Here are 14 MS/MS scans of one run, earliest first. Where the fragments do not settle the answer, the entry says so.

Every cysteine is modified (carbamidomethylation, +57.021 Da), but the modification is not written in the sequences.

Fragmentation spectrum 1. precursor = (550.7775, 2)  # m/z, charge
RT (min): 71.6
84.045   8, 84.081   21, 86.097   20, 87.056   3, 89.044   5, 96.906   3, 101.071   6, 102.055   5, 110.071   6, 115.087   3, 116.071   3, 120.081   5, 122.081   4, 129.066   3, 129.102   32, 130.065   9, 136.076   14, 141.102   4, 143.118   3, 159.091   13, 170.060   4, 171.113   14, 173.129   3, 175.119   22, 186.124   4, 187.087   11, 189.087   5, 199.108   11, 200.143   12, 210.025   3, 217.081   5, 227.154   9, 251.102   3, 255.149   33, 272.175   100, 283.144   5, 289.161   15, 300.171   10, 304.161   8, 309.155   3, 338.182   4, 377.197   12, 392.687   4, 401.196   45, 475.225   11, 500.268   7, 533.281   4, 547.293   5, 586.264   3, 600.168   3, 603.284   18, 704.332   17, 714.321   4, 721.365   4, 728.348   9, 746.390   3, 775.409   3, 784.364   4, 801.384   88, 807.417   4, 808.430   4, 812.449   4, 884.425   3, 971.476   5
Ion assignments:
* 175.119 = y1
* 289.161 = y2
* 475.225 = y4
* 603.284 = y5
* 704.332 = y6
* 801.384 = y7
* 401.196 = y7(2+)
* 300.171 = b2
* 784.364 = y7-NH3
* 392.687 = y7-NH3(2+)
* 272.175 = a2
* 171.113 = int(PT-CO)
* 199.108 = int(PT)
* 84.045 = imm(E-H2O)
* 86.097 = imm(L/I)
* 87.056 = imm(N)
* 101.071 = imm(Q)
* 102.055 = imm(E)
* 159.091 = imm(W)
Proposed peptides:
1. WIPTQGENR (0.99)
PTMs: none | Monoisotopic mass: 1099.5411 Da | Mass error: -0.6 ppm

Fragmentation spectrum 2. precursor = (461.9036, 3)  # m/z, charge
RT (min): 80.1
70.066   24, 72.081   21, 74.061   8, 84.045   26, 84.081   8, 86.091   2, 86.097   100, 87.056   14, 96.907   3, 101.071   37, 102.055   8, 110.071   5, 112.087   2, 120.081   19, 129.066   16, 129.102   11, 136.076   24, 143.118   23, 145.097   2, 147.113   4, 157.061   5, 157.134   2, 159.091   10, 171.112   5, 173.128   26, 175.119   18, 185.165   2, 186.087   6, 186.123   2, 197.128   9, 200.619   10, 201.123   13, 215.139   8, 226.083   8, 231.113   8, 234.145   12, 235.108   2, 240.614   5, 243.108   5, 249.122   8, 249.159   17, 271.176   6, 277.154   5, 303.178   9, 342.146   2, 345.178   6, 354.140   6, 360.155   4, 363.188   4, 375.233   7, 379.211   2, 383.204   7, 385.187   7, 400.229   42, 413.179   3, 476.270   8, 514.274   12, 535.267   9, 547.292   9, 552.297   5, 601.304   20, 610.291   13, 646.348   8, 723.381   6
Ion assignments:
* 175.119 = y1
* 303.178 = y3
* 400.229 = y4
* 200.619 = y4(2+)
* 514.274 = y5
* 601.304 = y6
* 129.066 = b2
* 186.087 = b3
* 383.204 = y4-NH3
* 101.071 = a2
* 143.118 = int(GI-CO)
* 171.112 = int(GI)
* 173.128 = int(LS-CO)
* 201.123 = int(LS)
* 243.108 = int(NQ)
* 70.066 = imm(P)
* 84.045 = imm(E-H2O)
* 86.097 = imm(L/I)
* 87.056 = imm(N)
* 102.055 = imm(E)
* 112.087 = imm(R-NH3)
Proposed peptides:
1. GAGIENQLSNPGAR (0.99)
PTMs: none | Monoisotopic mass: 1382.6902 Da | Mass error: -0.9 ppm

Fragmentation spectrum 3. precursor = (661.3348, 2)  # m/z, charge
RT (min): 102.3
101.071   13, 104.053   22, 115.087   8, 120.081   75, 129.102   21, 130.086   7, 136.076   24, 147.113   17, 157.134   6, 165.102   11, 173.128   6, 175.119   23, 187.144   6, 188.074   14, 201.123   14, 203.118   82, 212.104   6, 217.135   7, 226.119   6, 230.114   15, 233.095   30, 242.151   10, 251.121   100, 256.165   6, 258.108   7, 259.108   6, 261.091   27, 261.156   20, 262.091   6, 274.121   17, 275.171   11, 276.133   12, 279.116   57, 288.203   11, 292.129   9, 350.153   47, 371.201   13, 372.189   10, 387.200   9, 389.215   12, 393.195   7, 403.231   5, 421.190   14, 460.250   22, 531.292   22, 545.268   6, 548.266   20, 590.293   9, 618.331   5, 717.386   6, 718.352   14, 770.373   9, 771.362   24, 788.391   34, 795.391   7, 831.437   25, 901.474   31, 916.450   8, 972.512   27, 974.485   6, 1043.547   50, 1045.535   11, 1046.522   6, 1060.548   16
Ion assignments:
* 147.113 = y1
* 261.156 = y2
* 389.215 = y3
* 460.250 = y4
* 531.292 = y5
* 788.391 = y7
* 901.474 = y8
* 972.512 = y9
* 1043.547 = y10
* 279.116 = b2
* 350.153 = b3
* 421.190 = b4
* 129.102 = y1-H2O
* 130.086 = y1-NH3
* 371.201 = y3-H2O
* 372.189 = y3-NH3
* 770.373 = y7-H2O
* 771.362 = y7-NH3
* 251.121 = a2
* 393.195 = a4
* 230.114 = int(QE-CO)
* 242.151 = int(LQ)
* 256.165 = int(AAL)
* 258.108 = int(QE)
* 274.121 = int(MAA)
* 101.071 = imm(Q)
* 104.053 = imm(M)
* 120.081 = imm(F)
Proposed peptides:
1. FMAALQEAAQNK (0.99)
PTMs: none | Monoisotopic mass: 1320.6496 Da | Mass error: +4.1 ppm

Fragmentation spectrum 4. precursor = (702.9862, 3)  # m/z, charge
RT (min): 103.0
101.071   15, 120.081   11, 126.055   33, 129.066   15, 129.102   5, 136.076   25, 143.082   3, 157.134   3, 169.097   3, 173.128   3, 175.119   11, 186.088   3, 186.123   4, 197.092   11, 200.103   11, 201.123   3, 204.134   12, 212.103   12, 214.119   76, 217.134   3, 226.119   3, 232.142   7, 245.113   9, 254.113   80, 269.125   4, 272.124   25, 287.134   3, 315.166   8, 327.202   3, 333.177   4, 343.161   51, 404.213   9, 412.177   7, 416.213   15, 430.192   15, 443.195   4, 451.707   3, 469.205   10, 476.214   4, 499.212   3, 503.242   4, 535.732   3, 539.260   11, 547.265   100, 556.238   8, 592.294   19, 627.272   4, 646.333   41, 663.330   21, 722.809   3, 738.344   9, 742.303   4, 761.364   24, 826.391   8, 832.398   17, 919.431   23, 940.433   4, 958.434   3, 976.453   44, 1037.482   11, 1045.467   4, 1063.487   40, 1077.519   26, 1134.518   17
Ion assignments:
* 204.134 = y2
* 333.177 = y3
* 404.213 = y4
* 592.294 = y6
* 663.330 = y7
* 826.391 = y8
* 940.433 = y9
* 1037.482 = y10
* 738.344 = b6
* 129.102 = y1-H2O
* 186.123 = y2-H2O
* 315.166 = y3-H2O
* 217.134 = a2
* 101.071 = imm(Q)
* 120.081 = imm(F)
* 136.076 = imm(Y)
Proposed peptides:
1. FPYTTQM(ox)QGPNYASTAEGK (0.90)
PTMs: oxidation on M7 | Monoisotopic mass: 2105.9364 Da | Mass error: +0.2 ppm

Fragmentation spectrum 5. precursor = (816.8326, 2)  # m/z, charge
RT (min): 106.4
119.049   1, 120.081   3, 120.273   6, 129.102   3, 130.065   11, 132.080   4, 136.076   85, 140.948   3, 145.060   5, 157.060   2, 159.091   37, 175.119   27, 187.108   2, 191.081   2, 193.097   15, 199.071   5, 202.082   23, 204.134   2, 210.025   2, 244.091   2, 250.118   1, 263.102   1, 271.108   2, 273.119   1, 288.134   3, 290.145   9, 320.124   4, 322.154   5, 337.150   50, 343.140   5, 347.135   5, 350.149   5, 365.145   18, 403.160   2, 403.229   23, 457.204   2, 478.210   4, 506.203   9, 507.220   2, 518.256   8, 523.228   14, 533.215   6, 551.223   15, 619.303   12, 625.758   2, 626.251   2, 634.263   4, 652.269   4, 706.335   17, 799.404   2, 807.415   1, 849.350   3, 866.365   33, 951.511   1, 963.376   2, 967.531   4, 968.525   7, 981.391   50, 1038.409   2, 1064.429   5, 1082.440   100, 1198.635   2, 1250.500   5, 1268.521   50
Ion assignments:
* 175.119 = y1
* 290.145 = y2
* 403.229 = y3
* 518.256 = y4
* 619.303 = y5
* 706.335 = y6
* 866.365 = y7
* 981.391 = y8
* 1082.440 = y9
* 1268.521 = y10
* 145.060 = b2
* 202.082 = b3
* 365.145 = b4
* 551.223 = b5
* 652.269 = b6
* 273.119 = y2-NH3
* 963.376 = y8-H2O
* 1064.429 = y9-H2O
* 1250.500 = y10-H2O
* 625.758 = y10-H2O(2+)
* 626.251 = y10-NH3(2+)
* 347.135 = b4-H2O
* 533.215 = b5-H2O
* 634.263 = b6-H2O
* 337.150 = a4
* 523.228 = a5
* 288.134 = int(WT)
* 322.154 = int(YW-CO)
* 350.149 = int(YW)
* 403.160 = int(WTD)
* 136.076 = imm(Y)
* 159.091 = imm(W)
Proposed peptides:
1. SGGYWTDCSTDLDR (0.99)
PTMs: only the fixed ones | Monoisotopic mass: 1631.6522 Da | Mass error: -1.0 ppm

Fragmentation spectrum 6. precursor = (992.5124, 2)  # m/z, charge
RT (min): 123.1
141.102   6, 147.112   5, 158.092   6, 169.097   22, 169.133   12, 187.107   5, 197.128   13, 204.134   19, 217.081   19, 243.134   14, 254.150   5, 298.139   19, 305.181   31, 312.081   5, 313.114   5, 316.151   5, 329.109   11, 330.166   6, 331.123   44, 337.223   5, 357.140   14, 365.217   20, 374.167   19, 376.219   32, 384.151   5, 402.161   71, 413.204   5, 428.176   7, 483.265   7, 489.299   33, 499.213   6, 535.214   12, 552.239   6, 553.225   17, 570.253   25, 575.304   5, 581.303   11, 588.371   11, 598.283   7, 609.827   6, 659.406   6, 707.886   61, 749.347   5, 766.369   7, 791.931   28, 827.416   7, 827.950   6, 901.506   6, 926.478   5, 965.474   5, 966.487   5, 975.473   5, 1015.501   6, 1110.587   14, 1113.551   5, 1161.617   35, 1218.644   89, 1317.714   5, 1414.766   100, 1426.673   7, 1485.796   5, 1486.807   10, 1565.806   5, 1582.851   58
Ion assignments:
* 147.112 = y1
* 204.134 = y2
* 305.181 = y3
* 376.219 = y4
* 489.299 = y5
* 588.371 = y6
* 659.406 = y7
* 901.506 = y9
* 1161.617 = y11
* 1218.644 = y12
* 609.827 = y12(2+)
* 1317.714 = y13
* 1414.766 = y14
* 707.886 = y14(2+)
* 1485.796 = y15
* 1582.851 = y16
* 791.931 = y16(2+)
* 217.081 = b2
* 331.123 = b3
* 402.161 = b4
* 499.213 = b5
* 570.253 = b6
* 766.369 = b8
* 187.107 = y2-NH3
* 313.114 = b3-H2O
* 384.151 = b4-H2O
* 552.239 = b6-H2O
* 553.225 = b6-NH3
* 749.347 = b8-NH3
* 374.167 = a4
* 141.102 = int(AP-CO)
* 169.097 = int(AP)
* 169.133 = int(PV-CO)
* 197.128 = int(PV)
* 254.150 = int(PVG)
* 365.217 = int(PAPV)
Proposed peptides:
1. TDNAPAPVGPYNQAVLATGK (0.99)
PTMs: none | Monoisotopic mass: 1983.0062 Da | Mass error: +2.1 ppm

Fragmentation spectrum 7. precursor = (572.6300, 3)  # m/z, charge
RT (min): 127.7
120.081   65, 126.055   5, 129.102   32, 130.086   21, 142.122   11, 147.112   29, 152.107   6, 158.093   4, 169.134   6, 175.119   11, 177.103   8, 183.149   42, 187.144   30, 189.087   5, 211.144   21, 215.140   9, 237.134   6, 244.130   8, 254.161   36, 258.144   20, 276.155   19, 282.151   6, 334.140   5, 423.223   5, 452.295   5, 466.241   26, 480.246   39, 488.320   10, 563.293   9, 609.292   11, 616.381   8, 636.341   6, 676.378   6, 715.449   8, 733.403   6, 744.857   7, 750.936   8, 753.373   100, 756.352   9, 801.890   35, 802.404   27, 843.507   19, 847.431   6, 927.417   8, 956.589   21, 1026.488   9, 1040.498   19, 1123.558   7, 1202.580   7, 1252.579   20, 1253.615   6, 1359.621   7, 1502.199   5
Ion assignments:
* 147.112 = y1
* 276.155 = y2
* 423.223 = y3
* 480.246 = y4
* 609.292 = y5
* 756.352 = y6
* 927.417 = y8
* 1040.498 = y9
* 1252.579 = y11
* 753.373 = y13(2+)
* 801.890 = y14(2+)
* 211.144 = b2
* 676.378 = b6
* 129.102 = y1-H2O
* 130.086 = y1-NH3
* 258.144 = y2-H2O
* 744.857 = y13-NH3(2+)
* 183.149 = a2
* 254.161 = int(PR)
* 334.140 = int(FEG)
* 466.241 = int(PRPD)
* 563.293 = int(PPRPD)
* 636.341 = int(PRPDLG)
* 120.081 = imm(F)
Proposed peptides:
1. IPPRPDLGNFEGFEK (0.99)
PTMs: none | Monoisotopic mass: 1714.8679 Da | Mass error: +0.2 ppm

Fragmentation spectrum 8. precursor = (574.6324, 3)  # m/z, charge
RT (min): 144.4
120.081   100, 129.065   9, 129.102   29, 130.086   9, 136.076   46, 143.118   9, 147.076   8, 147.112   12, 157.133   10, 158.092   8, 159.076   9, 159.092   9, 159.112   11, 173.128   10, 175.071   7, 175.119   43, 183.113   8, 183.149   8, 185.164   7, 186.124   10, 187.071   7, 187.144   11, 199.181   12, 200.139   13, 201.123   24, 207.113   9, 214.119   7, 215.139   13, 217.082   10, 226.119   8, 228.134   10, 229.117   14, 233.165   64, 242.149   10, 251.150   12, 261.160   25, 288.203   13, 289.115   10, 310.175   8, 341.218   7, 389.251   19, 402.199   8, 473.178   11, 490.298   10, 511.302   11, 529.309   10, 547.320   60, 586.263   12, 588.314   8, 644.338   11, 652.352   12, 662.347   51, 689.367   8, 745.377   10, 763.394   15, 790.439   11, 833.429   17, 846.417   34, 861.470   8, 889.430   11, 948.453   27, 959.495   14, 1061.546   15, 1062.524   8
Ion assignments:
* 175.119 = y1
* 288.203 = y2
* 389.251 = y3
* 490.298 = y4
* 547.320 = y5
* 662.347 = y6
* 763.394 = y7
* 261.160 = b2
* 511.302 = b4
* 846.417 = b7
* 959.495 = b8
* 158.092 = y1-NH3
* 186.124 = y3-H2O(2+)
* 529.309 = y5-H2O
* 644.338 = y6-H2O
* 745.377 = y7-H2O
* 233.165 = a2
* 159.076 = int(GT)
* 187.144 = int(LT-CO)
* 201.123 = int(DL-CO)
* 215.139 = int(LT)
* 217.082 = int(TD)
* 229.117 = int(DL)
* 251.150 = int(LH)
* 473.178 = int(HYGD)
* 120.081 = imm(F)
* 136.076 = imm(Y)
Proposed peptides:
1. LFLHYGDLTDGTTLR (0.99)
PTMs: none | Monoisotopic mass: 1720.8784 Da | Mass error: -1.8 ppm

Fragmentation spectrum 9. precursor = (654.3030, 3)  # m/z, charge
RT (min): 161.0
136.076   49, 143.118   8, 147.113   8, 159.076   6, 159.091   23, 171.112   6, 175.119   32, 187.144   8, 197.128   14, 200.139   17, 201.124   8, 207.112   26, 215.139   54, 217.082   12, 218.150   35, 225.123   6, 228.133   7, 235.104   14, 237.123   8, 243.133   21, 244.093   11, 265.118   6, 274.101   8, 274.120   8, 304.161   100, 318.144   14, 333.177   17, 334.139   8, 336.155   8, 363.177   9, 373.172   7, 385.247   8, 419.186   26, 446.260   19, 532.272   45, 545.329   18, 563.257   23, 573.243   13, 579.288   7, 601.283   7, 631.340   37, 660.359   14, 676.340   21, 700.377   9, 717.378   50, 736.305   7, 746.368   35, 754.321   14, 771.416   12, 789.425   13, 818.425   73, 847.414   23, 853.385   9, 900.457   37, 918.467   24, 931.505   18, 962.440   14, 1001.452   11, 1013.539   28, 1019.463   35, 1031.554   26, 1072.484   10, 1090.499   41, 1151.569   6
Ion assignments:
* 175.119 = y1
* 304.161 = y2
* 419.186 = y3
* 532.272 = y4
* 631.340 = y5
* 746.368 = y6
* 847.414 = y7
* 962.440 = y8
* 1019.463 = y9
* 1090.499 = y10
* 336.155 = b3
* 1001.452 = y9-H2O
* 1072.484 = y10-H2O
* 318.144 = b3-H2O
* 754.321 = b6-H2O
* 853.385 = b7-H2O
* 207.112 = a2
* 143.118 = int(VA-CO)
* 171.112 = int(VA)
* 217.082 = int(DT)
* 228.133 = int(VAG)
* 237.123 = int(TY-CO)
* 244.093 = int(AGD)
* 265.118 = int(TY)
* 274.101 = int(GDT)
* 274.120 = int(SW)
* 136.076 = imm(Y)
* 159.091 = imm(W)
Proposed peptides:
1. YATYSWVAGDTDVLDER (0.99)
PTMs: none | Monoisotopic mass: 1959.8850 Da | Mass error: +1.1 ppm

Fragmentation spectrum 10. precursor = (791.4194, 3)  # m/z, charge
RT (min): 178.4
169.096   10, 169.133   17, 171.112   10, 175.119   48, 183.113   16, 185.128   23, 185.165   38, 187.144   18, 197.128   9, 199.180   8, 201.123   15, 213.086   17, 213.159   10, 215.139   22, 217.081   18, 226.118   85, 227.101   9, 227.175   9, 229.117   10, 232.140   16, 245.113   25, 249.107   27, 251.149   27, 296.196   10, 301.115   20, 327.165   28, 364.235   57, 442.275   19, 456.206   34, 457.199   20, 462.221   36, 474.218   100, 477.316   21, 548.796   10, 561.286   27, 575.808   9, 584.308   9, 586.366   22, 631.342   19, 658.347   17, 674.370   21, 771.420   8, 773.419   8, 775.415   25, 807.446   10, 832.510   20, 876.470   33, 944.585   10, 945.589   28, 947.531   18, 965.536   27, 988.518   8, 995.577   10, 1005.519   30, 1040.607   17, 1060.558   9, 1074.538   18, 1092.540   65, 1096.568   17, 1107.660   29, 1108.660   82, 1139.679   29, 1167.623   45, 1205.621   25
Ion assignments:
* 462.221 = y4
* 561.286 = y5
* 674.370 = y6
* 775.415 = y7
* 876.470 = y8
* 1005.519 = y9
* 1092.540 = y10
* 1205.621 = y11
* 965.536 = b10
* 1096.568 = b11
* 548.796 = b11(2+)
* 1167.623 = b12
* 584.308 = b12(2+)
* 1074.538 = y10-H2O
* 947.531 = b10-H2O
* 364.235 = int(ILH)
Proposed peptides:
1. VGILHSLSGTMAISETTLVDAEK (0.90)
PTMs: none | Monoisotopic mass: 2371.2305 Da | Mass error: +2.5 ppm

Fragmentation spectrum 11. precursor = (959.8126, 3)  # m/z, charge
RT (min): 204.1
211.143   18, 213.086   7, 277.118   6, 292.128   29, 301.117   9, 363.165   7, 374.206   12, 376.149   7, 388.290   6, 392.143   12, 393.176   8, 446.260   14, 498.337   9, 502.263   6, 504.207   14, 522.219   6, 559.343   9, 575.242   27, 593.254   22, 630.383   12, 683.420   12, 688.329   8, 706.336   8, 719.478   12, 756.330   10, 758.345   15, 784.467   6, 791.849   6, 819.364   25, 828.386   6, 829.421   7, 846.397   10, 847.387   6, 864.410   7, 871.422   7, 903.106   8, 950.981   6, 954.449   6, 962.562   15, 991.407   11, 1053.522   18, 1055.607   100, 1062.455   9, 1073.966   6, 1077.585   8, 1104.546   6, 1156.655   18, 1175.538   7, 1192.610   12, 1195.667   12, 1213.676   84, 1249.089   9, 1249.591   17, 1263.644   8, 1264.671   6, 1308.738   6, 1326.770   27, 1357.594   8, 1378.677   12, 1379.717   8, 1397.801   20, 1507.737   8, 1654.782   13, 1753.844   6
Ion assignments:
* 388.290 = y3
* 719.478 = y6
* 962.562 = y9
* 1077.585 = y10
* 1192.610 = y11
* 1263.644 = y12
* 1378.677 = y13
* 1507.737 = y14
* 1654.782 = y15
* 1753.844 = y16
* 1249.089 = y22(2+)
* 903.106 = y24(3+)
* 1249.591 = y22(2+) M+1
Proposed peptides:
1. AVPIYQTTSYVFEDADDGADLFALKK (0.90)
PTMs: none | Monoisotopic mass: 2876.4120 Da | Mass error: +1.4 ppm

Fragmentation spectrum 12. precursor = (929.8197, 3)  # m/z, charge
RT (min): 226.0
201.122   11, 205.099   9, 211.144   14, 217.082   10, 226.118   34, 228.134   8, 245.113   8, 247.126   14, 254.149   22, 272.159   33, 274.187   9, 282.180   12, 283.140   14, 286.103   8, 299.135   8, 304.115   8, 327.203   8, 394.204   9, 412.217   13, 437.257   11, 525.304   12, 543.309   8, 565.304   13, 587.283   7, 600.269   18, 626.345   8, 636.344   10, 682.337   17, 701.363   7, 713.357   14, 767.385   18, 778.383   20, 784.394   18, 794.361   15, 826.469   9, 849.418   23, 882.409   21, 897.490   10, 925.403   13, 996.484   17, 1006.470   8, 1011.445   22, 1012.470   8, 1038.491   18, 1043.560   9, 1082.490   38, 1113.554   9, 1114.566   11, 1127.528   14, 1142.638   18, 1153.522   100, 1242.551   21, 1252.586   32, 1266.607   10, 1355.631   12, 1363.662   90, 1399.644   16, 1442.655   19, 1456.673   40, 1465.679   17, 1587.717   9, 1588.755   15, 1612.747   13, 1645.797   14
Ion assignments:
* 274.187 = y2
* 565.304 = y4
* 636.344 = y5
* 767.385 = y6
* 882.409 = y7
* 1011.445 = y8
* 1082.490 = y9
* 1153.522 = y10
* 1266.607 = y11
* 1363.662 = y12
* 682.337 = y12(2+)
* 1588.755 = y14
* 1645.797 = y15
* 543.309 = b6
* 1142.638 = b12
* 299.135 = b4-H2O
* 412.217 = b5-H2O
* 525.304 = b6-H2O
* 626.345 = b7-H2O
* 826.469 = b9-H2O
* 897.490 = b10-H2O
* 201.122 = int(SL)
* 211.144 = int(PI)
* 226.118 = int(PQ)
* 228.134 = int(NL)
* 254.149 = int(ASL-H2O)
* 272.159 = int(ASL)
* 282.180 = int(PIA)
* 283.140 = int(GPQ)
Proposed peptides:
1. SAASLLTSLANLGPQPIAAEDMAQYVR (0.99)
PTMs: none | Monoisotopic mass: 2786.4273 Da | Mass error: +3.6 ppm

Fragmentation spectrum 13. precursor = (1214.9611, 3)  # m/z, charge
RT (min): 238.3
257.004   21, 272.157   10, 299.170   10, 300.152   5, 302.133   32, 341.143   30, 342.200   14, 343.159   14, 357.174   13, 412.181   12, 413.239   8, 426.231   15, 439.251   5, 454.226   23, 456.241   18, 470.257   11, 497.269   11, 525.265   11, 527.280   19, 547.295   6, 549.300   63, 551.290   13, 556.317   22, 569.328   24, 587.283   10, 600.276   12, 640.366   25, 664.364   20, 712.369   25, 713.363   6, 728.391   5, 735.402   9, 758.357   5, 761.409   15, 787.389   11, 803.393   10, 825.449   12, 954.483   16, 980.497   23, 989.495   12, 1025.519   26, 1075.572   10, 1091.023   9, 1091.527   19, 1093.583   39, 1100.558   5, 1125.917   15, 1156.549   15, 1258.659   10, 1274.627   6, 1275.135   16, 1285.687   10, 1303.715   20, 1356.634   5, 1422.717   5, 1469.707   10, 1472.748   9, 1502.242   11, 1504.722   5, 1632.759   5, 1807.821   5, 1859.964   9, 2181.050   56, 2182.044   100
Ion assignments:
* 549.300 = y5
* 712.369 = y6
* 825.449 = y7
* 954.483 = y8
* 1025.519 = y9
* 1156.549 = y10
* 1472.748 = y13
* 1502.242 = y26(2+)
* 342.200 = b3
* 413.239 = b4
* 470.257 = b5
* 569.328 = b6
* 640.366 = b7
* 980.497 = b10
* 1093.583 = b11
* 1303.715 = b13
* 1075.572 = b11-H2O
* 1285.687 = b13-H2O
* 299.170 = int(AGVA)
* 300.152 = int(LDA)
* 341.143 = int(PQD)
* 343.159 = int(DAGV)
* 357.174 = int(QDI)
* 412.181 = int(APQD)
* 439.251 = int(DIPL)
* 454.226 = int(PQDI)
* 664.364 = int(PQDIPL)
Proposed peptides:
1. LLDAGVAPQDIPLPH(ox)EFILDTSKMAELYPSFAK (0.40)
2. LLDAGVAPQDIPLPHEFILDTSKM(ox)AELYPSFAK (0.40)
3. LLDAGVAPQDIPLP(ox)HEFILDTSKMAELYPSFAK (0.05)
Positional isomers that this scan does not fully resolve.

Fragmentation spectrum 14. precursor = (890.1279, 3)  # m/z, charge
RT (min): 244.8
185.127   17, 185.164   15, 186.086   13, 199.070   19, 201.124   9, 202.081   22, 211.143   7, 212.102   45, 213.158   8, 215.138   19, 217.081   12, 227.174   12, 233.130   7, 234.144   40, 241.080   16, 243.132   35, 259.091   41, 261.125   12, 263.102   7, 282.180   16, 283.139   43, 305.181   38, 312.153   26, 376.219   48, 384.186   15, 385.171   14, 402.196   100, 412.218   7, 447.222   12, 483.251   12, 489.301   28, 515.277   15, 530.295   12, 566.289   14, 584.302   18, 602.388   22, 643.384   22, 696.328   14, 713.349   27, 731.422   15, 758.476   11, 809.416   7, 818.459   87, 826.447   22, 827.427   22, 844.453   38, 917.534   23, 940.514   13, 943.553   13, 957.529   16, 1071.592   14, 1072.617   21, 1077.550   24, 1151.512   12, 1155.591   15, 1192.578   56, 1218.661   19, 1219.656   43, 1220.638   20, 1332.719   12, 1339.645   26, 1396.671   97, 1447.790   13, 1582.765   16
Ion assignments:
* 234.144 = y2
* 305.181 = y3
* 376.219 = y4
* 489.301 = y5
* 602.388 = y6
* 731.422 = y7
* 818.459 = y8
* 917.534 = y9
* 1077.550 = y10
* 1192.578 = y11
* 1339.645 = y12
* 1396.671 = y13
* 1582.765 = y15
* 202.081 = b2
* 412.218 = b4
* 483.251 = b5
* 584.302 = b6
* 844.453 = b8
* 957.529 = b9
* 566.289 = b6-H2O
* 713.349 = b7-H2O
* 826.447 = b8-H2O
* 827.427 = b8-NH3
* 940.514 = b9-NH3
* 1155.591 = b11-H2O
* 185.127 = int(LA)
* 199.070 = int(ES-H2O)
* 211.143 = int(PL)
* 215.138 = int(IE-CO)
* 217.081 = int(ES)
* 227.174 = int(II)
* 243.132 = int(IE)
* 263.102 = int(FD)
* 282.180 = int(PLA)
* 530.295 = int(PLATF)
Proposed peptides:
1. NSPLATFIIESVGFDCVSELLAASK (0.90)
PTMs: only the fixed ones | Monoisotopic mass: 2667.3466 Da | Mass error: +5.7 ppm

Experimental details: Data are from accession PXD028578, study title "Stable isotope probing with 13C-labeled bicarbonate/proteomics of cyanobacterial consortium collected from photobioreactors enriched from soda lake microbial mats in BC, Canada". Derived from Phormidium sp. OSCR. Cell pellets lysed in SDT buffer with bead beating and heating; FASP tryptic digestion; nanoLC on 50 cm PepMap C18 column, 260 min gradient, Q Exactive Plus Orbitrap; 13C/12C of peptides by Calis-p. The sample: material: cell pellet; treatment: 13C-bicarbonate (2% 13C); setting: stirred photobioreactor, 16:8 h light:dark. The peptides result from digestion with trypsin. The method of fragmentation was HCD.